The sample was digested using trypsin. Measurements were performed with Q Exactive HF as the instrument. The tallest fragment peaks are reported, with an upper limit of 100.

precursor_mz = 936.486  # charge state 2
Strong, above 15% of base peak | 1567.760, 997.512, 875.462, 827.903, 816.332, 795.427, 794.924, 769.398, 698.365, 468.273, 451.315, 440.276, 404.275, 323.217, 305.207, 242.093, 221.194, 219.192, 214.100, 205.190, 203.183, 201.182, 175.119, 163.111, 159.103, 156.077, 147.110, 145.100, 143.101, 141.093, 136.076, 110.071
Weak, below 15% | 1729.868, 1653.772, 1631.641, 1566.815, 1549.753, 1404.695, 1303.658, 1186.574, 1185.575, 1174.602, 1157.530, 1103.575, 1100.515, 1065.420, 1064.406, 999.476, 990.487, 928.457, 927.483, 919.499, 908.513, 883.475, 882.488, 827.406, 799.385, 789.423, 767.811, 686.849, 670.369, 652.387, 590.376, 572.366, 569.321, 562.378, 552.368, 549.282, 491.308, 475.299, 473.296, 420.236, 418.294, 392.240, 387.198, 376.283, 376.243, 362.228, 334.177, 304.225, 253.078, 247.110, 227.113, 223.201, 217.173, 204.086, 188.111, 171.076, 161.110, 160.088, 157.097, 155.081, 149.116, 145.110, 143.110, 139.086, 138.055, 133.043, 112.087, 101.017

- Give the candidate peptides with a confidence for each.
  [+304.2054]-YTEALDC[+57.0215]YTK[+304.2054]
How sure: almost certain, 99%

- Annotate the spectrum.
  451.32 [y1 +K[+304.2054]], 552.37 [y2 +T], 875.46 [y4 +C[+57.0215]Y], 990.49 [y5 +D], 1103.58 [y6 +L], 1174.60 [y7 +A], 1303.66 [y8 +E], 1404.70 [y9 +T], 468.27 [b1 +[+304.2054]-Y], 569.32 [b2 +T], 698.37 [b3 +E], 769.40 [b4 +A], 882.49 [b5 +L], 997.51 [b6 +D], 1157.53 [b7 +C[+57.0215]], 440.28 [a1], 670.37 [a3], 927.48 [p-H2O++], 133.04 [Imm-C(cam)], 136.08 [Imm-Y]